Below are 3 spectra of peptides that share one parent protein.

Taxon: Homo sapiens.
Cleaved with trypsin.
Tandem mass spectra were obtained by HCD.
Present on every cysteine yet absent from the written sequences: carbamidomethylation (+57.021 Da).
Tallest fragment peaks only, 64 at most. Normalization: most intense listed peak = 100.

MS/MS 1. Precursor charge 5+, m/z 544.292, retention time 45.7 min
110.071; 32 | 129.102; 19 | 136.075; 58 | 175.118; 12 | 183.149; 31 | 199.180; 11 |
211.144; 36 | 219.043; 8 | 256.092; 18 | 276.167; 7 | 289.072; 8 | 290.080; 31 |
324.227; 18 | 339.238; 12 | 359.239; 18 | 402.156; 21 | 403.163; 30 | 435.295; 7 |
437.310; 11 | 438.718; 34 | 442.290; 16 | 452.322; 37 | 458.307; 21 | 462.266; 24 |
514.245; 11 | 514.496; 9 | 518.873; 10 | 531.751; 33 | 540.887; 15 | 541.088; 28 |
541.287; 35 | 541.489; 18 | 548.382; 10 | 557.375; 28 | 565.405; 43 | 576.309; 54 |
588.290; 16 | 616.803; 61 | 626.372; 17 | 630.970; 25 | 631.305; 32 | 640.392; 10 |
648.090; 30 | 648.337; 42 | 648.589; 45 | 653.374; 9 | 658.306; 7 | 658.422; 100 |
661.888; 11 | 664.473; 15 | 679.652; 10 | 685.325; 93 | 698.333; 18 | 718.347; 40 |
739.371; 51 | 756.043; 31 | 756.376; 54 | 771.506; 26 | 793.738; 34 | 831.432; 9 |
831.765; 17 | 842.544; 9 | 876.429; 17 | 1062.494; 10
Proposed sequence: KPLILVYMRHAYGLGEHYNSVTR
Reliability: almost certain, 99%
Matched peaks: 175.118 is y1; 276.167 is y2; 462.266 is y4; 576.309 is y5; 739.371 is y6; 876.429 is y7; 438.718 is y7++; 1062.494 is y9; 531.751 is y9++; 588.290 is y10++; 616.803 is y11++; 698.333 is y12++; 630.970 is y16+++; 685.325 is y17+++; 718.347 is y18+++; 756.043 is y19+++; 793.738 is y20+++; 831.432 is y21+++; 339.238 is b3; 452.322 is b4; 565.405 is b5; 664.473 is b6; 626.372 is b10++; 661.888 is b11++; 435.295 is b4-NH3; 548.382 is b5-NH3; 324.227 is b6-NH3++; 653.374 is b11-NH3++; 540.887 is prec-NH3^5; 183.149 is internal-PL-CO; 211.144 is internal-PL; 437.310 is internal-PLIL; 110.071 is Imm-H; 136.075 is Imm-Y; 541.088 is prec-NH3^5 iso1; 541.287 is prec-NH3^5 iso2; 541.489 is prec-NH3^5 iso3; 631.305 is y16+++ iso1; 756.376 is y19+++ iso1; 831.765 is y21+++ iso1

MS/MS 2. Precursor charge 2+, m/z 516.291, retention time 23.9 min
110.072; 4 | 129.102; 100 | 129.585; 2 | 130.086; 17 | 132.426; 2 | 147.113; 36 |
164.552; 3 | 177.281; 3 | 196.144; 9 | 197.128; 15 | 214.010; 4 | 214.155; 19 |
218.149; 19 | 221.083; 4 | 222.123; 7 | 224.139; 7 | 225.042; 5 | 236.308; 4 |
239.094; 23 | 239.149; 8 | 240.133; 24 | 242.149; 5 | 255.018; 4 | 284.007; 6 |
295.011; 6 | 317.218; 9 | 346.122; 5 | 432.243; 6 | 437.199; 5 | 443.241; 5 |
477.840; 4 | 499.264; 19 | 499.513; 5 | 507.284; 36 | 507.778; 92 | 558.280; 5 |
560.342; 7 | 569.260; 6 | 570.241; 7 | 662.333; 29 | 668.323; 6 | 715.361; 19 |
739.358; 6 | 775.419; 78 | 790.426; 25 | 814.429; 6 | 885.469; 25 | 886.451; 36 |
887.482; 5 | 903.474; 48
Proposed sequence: KQLTEDVAK
Reliability: almost certain, 99%
Matched peaks: 147.113 is y1; 218.149 is y2; 317.218 is y3; 432.243 is y4; 662.333 is y6; 775.419 is y7; 903.474 is y8; 715.361 is b6; 814.429 is b7; 885.469 is b8; 443.241 is b8++; 129.102 is y1-H2O; 130.086 is y1-NH3; 886.451 is y8-NH3; 239.149 is b2-H2O; 240.133 is b2-NH3; 507.284 is prec-H2O++; 507.778 is prec-NH3++; 214.155 is internal-QL-CO; 242.149 is internal-QL; 346.122 is internal-TED

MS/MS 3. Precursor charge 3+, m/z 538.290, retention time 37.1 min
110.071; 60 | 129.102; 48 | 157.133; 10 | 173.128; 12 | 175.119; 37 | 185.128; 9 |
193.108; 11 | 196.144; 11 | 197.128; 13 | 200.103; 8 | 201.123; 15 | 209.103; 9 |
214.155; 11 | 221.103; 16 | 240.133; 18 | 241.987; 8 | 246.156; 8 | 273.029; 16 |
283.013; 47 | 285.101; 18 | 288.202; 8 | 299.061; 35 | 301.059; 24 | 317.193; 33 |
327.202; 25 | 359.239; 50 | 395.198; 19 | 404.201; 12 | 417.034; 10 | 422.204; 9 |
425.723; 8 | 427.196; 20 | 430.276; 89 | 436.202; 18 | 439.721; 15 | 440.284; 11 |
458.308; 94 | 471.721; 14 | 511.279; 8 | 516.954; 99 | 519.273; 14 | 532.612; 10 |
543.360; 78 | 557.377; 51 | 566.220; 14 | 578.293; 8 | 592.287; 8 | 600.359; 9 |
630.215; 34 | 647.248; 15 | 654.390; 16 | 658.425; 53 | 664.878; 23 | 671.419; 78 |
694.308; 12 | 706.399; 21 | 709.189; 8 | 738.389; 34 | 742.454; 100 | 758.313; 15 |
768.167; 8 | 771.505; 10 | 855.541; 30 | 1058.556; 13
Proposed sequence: HM[+15.9949]ESEKLAQILAAR
Reliability: highly likely, 90%
Matched peaks: 175.119 is y1; 246.156 is y2; 317.193 is y3; 430.276 is y4; 543.360 is y5; 671.419 is y6; 742.454 is y7; 855.541 is y8; 600.359 is y11++; 664.878 is y12++; 285.101 is b2; 630.215 is b5; 758.313 is b6; 436.202 is b7++; 471.721 is b8++; 592.287 is b10++; 654.390 is y6-NH3; 221.103 is b2-CH4SO; 566.220 is b5-CH4SO; 427.196 is b7-H2O++; 516.954 is prec-CH4SO+++; 532.612 is prec-NH3+++; 157.133 is internal-LA-CO; 185.128 is internal-LA; 200.103 is internal-AQ; 110.071 is Imm-H

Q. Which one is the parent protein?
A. Deubiquitinase OTUD6B (OTUD6B, Q8N6M0).

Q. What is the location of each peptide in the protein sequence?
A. KQLTEDVAK (46-54), HMESEKLAQILAAR (132-145), KPLILVYMRHAYGLGEHYNSVTR (261-283).

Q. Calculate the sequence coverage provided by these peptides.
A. Coverage 16% (46/293 residues).